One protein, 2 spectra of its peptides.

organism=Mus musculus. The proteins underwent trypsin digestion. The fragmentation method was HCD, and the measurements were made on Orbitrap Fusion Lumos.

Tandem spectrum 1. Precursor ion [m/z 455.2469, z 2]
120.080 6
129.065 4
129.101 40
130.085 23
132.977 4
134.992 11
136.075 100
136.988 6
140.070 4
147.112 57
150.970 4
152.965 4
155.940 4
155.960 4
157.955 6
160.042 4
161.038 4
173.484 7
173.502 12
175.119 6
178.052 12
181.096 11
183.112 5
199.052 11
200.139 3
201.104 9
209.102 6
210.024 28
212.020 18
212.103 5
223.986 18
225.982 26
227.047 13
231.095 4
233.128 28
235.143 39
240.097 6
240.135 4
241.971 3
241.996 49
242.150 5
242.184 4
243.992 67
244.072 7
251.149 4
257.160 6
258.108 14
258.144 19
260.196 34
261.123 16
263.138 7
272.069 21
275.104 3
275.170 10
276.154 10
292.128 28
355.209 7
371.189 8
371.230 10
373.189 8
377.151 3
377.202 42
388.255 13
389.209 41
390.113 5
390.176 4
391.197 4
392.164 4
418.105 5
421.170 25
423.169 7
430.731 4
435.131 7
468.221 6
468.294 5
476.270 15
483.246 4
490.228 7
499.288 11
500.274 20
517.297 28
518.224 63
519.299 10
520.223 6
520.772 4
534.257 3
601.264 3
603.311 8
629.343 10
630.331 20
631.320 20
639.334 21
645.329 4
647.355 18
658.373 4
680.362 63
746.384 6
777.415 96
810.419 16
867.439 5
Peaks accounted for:
- 147.112: y1
- 275.170: y2
- 388.255: y3
- 519.299: y4
- 647.355: y5
- 810.419: y6
- 263.138: b2
- 391.197: b3
- 129.101: y1-H2O
- 130.085: y1-NH3
- 257.160: y2-H2O
- 258.144: y2-NH3
- 371.230: y3-NH3
- 630.331: y5-NH3
- 373.189: b3-H2O
- 235.143: a2
- 423.169: internal-YQM
- 136.075: imm. Y
Peptide candidates:
* VYQMLQK [secure, 99%]

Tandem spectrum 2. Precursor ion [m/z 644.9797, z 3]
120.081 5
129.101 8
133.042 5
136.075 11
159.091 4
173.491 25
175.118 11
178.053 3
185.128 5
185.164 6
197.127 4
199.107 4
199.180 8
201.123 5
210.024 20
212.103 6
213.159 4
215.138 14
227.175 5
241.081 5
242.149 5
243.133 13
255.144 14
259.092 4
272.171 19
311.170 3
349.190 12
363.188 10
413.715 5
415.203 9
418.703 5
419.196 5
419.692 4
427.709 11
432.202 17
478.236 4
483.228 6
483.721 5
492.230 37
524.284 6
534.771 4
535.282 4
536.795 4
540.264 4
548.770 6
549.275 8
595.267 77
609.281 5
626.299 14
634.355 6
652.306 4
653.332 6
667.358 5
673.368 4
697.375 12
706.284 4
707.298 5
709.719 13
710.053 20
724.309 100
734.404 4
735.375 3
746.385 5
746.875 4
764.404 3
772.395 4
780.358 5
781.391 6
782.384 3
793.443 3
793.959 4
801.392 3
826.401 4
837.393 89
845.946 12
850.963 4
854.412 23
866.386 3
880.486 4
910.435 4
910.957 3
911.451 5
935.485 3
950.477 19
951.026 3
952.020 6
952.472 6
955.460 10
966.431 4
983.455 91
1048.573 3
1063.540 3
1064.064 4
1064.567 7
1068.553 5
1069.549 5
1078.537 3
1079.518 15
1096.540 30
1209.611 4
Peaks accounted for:
- 175.118: y1
- 272.171: y2
- 432.202: y3
- 595.267: y4
- 724.309: y5
- 837.393: y6
- 419.196: y6 2+
- 950.477: y7
- 1079.518: y8
- 540.264: y8 2+
- 415.203: b4
- 626.299: b6
- 363.188: b7 2+
- 854.412: b8
- 427.709: b8 2+
- 983.455: b9
- 492.230: b9 2+
- 1096.540: b10
- 548.770: b10 2+
- 1209.611: b11
- 255.144: y2-NH3
- 609.281: b6-NH3
- 418.703: b8-H2O 2+
- 966.431: b9-NH3
- 483.228: b9-H2O 2+
- 483.721: b9-NH3 2+
- 1078.537: b10-H2O
- 955.460: a9
- 199.180: internal-IL-CO
- 212.103: internal-PN
- 215.138: internal-EI-CO
- 227.175: internal-IL
- 241.081: internal-EE-H2O
- 243.133: internal-EI
- 259.092: internal-EE
- 311.170: internal-PNV
- 133.042: imm. C(cam)
- 136.075: imm. Y
- 549.275: b10 2+ isotope
Peptide candidates:
* SGNRPNVEEILEYC(+57.02)PR [secure, 99%]

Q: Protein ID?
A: Receptor-interacting serine/threonine-protein kinase 1 (Ripk1, Q60855).

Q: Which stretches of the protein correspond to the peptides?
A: SGNRPNVEEILEYCPR (244-259), VYQMLQK (613-619).

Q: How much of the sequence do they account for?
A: The sequence coverage is 23 of 656 residues, equal to 4%.